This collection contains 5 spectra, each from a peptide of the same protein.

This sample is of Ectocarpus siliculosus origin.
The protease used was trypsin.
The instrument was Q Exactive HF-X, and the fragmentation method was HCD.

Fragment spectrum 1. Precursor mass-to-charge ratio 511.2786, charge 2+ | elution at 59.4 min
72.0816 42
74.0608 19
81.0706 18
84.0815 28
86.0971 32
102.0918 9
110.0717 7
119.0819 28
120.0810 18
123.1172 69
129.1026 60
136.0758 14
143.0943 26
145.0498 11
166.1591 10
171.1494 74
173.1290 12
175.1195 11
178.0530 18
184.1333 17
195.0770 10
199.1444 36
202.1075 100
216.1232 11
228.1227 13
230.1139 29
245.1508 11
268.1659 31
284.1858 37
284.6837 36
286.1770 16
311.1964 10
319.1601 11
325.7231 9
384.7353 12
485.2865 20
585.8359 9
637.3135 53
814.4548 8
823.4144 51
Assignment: VVSVPSMFR (high)
Identified fragments:
m/z 72.0816: V immonium
m/z 120.0810: F immonium
m/z 171.1494: a2
m/z 175.1195: y1
m/z 199.1444: b2
m/z 268.1659: b3-H2O
m/z 286.1770: b3
m/z 319.1601: y5^2
m/z 637.3135: y5
m/z 823.4144: y7

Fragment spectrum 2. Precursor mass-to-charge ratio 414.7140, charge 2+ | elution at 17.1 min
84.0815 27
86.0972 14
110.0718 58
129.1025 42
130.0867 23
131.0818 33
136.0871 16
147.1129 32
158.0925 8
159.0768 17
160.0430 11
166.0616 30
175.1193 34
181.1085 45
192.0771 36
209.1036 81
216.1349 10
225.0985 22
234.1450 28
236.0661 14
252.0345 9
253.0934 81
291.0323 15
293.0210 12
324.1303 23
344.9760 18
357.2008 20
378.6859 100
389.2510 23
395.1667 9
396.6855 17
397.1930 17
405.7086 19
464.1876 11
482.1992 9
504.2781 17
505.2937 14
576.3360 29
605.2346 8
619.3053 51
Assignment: DHAASLSK (high)
Identified fragments:
m/z 84.0815: K-NH3 immonium
m/z 86.0972: L/I immonium
m/z 110.0718: H immonium
m/z 129.1025: y1-H2O
m/z 130.0867: y1-NH3
m/z 147.1129: y1
m/z 216.1349: y2-H2O
m/z 225.0985: a2
m/z 234.1450: y2
m/z 253.0934: b2
m/z 324.1303: b3
m/z 357.2008: y7^2
m/z 395.1667: b4
m/z 405.7086: prec-H2O^2
m/z 464.1876: b5-H2O
m/z 482.1992: b5
m/z 505.2937: y5
m/z 576.3360: y6

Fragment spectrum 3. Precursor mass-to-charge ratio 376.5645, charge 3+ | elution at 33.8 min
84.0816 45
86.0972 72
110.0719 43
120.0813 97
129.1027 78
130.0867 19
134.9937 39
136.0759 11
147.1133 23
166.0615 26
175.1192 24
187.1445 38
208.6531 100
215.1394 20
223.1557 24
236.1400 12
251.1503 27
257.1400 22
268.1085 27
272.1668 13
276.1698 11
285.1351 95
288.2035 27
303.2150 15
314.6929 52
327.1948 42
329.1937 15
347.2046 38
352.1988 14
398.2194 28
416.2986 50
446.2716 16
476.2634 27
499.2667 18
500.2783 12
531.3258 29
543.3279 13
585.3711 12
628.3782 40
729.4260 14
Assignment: TLKEIPVATR (high)
Identified fragments:
m/z 84.0816: K-NH3 immonium
m/z 86.0972: L/I immonium
m/z 175.1192: y1
m/z 187.1445: a2
m/z 215.1394: b2
m/z 272.1668: y5^2
m/z 276.1698: y2
m/z 329.1937: y3-H2O
m/z 347.2046: y3
m/z 446.2716: y4
m/z 543.3279: y5

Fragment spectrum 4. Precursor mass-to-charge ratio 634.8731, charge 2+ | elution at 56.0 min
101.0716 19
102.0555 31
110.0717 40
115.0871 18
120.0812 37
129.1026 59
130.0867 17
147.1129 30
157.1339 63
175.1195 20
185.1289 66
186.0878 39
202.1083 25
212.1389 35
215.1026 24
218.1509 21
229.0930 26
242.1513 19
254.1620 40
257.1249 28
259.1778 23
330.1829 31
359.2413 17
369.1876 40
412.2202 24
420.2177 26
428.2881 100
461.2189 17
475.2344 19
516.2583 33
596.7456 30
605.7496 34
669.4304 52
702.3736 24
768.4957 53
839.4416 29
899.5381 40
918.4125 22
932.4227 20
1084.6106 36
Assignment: IAGQMVLQPIAK (high)
Identified fragments:
m/z 101.0716: Q immonium
m/z 129.1026: y1-H2O
m/z 130.0867: y1-NH3
m/z 147.1129: y1
m/z 157.1339: a2
m/z 185.1289: b2
m/z 218.1509: y2
m/z 242.1513: b3
m/z 257.1249: int. AGQ
m/z 428.2881: y4
m/z 669.4304: y6
m/z 768.4957: y7
m/z 899.5381: y8
m/z 1084.6106: y10

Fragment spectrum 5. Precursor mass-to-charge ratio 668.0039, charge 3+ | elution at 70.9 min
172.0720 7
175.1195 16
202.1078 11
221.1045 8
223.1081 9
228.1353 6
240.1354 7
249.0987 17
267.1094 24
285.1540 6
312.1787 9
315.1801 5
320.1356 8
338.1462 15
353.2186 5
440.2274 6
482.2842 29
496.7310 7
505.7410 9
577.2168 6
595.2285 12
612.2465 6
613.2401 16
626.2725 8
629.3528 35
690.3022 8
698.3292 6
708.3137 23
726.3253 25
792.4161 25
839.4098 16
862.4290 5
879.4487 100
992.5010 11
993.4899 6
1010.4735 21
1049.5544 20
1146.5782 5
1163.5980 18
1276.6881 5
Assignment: EHAMGSILNGISYFGLHR (high)
Identified fragments:
m/z 172.0720: int. NG
m/z 175.1195: y1
m/z 228.1353: int. LN
m/z 249.0987: b2-H2O
m/z 267.1094: b2
m/z 285.1540: int. LNG
m/z 312.1787: y2
m/z 315.1801: y5^2
m/z 320.1356: b3-H2O
m/z 338.1462: b3
m/z 440.2274: y7^2
m/z 482.2842: y4
m/z 496.7310: b10-H2O^2
m/z 505.7410: b10^2
m/z 595.2285: b6-H2O
m/z 613.2401: b6
m/z 629.3528: y5
m/z 698.3292: a7
m/z 708.3137: b7-H2O
m/z 726.3253: b7
m/z 792.4161: y6
m/z 839.4098: b8
m/z 862.4290: y7-NH3
m/z 879.4487: y7
m/z 1010.4735: b10
m/z 1049.5544: y9
m/z 1146.5782: y10-NH3
m/z 1163.5980: y10
m/z 1276.6881: y11

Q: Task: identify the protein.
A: transketolase (Esi_0002_0327, D7FQF5).

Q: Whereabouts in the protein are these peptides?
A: DHAASLSK (361-368), IAGQMVLQPIAK (422-433), EHAMGSILNGISYFGLHR (478-495), TLKEIPVATR (592-601), VVSVPSMFR (646-654).

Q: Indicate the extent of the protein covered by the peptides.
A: 57 of 729 residues; coverage 8%.